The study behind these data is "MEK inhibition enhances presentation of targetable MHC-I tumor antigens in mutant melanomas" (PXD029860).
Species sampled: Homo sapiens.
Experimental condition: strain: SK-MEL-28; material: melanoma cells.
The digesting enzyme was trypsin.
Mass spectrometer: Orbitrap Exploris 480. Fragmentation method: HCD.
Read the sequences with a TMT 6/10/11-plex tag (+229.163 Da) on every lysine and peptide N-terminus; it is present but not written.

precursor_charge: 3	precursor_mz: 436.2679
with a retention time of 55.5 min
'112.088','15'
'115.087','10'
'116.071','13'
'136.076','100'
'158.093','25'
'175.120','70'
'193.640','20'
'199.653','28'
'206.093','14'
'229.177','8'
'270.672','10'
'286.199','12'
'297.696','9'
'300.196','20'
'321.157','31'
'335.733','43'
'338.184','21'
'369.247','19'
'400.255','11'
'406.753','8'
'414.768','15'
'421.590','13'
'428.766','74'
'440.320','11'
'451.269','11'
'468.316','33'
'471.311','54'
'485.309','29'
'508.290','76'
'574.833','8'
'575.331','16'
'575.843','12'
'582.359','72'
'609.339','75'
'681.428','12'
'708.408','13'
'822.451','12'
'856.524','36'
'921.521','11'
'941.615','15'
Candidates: {"RVNVTGIYR": "99%"}
PTMs: only the fixed ones; Chemical formula: C55[13C]4H100N17[15N]O15; Mass error: +7.5 ppm; Cleavages seen: 8 of 8; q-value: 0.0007; Termini: one end was not made by the enzyme; Order not shown by the fragments: none
Explained peaks:
'112.088','15' <immonium R-NH3>
'115.087','10' <?>
'116.071','13' <?>
'136.076','100' <immonium Y>
'158.093','25' <y1-NH3>
'175.120','70' <y1>
'193.640','20' <b1++>
'199.653','28' <?>
'206.093','14' <?>
'229.177','8' <?>
'270.672','10' <?>
'286.199','12' <?>
'297.696','9' <?>
'300.196','20' <b3++>
'321.157','31' <y2-NH3>
'335.733','43' <?>
'338.184','21' <y2>
'369.247','19' <?>
'400.255','11' <b5++>
'406.753','8' <?>
'414.768','15' <?>
'421.590','13' <?>
'428.766','74' <b6++>
'440.320','11' <?>
'451.269','11' <y3>
'468.316','33' <b2-NH3>
'471.311','54' <?>
'485.309','29' <b7++>
'508.290','76' <y4>
'574.833','8' <?>
'575.331','16' <?>
'575.843','12' <?>
'582.359','72' <b3-NH3>
'609.339','75' <y5>
'681.428','12' <b4-NH3>
'708.408','13' <y6>
'822.451','12' <y7>
'856.524','36' <b6>
'921.521','11' <y8>
'941.615','15' <?>